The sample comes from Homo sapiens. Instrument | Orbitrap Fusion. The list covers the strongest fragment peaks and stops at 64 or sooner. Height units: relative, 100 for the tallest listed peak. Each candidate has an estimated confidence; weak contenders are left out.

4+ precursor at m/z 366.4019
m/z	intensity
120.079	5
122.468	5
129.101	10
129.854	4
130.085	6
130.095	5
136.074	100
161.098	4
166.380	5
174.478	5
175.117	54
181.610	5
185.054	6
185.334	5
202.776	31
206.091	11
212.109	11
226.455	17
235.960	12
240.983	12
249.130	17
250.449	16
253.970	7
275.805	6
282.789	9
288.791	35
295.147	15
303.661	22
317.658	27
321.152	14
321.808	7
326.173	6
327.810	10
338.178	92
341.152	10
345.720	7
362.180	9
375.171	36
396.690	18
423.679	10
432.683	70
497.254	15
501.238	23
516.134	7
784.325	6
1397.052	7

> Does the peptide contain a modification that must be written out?
Yes. On the peptide: phosphorylation on S1.

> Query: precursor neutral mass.
The calculation (m/z − 1.00728) × 4 returns 1461.578 Da.

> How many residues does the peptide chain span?
It has 10 residues.

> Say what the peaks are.
136.074 = immonium Y, 175.117 = y1+, 249.130 = b4-H3PO4++, 317.658 = b5-H3PO4++, 321.152 = y2-NH3+, 338.178 = y2+, 341.152 = b3-H3PO4+, 375.171 = b6-H3PO4++, 432.683 = b7-H3PO4++, 497.254 = b4-H3PO4+, 501.238 = y3+

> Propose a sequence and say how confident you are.
1) S[+79.9663]RDRHDDYYR	99%

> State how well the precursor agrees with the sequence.
Error in ppm: -0.1 (calculated m/z 366.4019).

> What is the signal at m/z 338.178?
It is y2+ at m/z 338.178: the last 2 residues (YR), charge 1+.